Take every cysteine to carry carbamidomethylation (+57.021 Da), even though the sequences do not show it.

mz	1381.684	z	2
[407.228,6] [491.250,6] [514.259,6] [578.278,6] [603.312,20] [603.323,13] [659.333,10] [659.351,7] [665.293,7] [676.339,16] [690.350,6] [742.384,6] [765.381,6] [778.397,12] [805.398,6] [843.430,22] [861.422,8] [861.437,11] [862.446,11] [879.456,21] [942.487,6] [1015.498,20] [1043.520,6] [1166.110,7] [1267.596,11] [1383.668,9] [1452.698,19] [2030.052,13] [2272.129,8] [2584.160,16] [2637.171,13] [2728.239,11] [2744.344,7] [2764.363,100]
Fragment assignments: y3 (407.228), y6 (765.381), y12 (1452.698), b4 (491.250), b5 (578.278), b7 (778.397), b6-H2O (659.333), b8-H2O (861.437), b8-H2O M+1 (862.446)
Peptide: VDYLSVTTPYGISVSDWIEQTYPK picked at isotope +1 - 75%; alternatively anything else - 25%

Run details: Digestion was done with trypsin. The experiment used timsTOF HT as its mass spectrometer.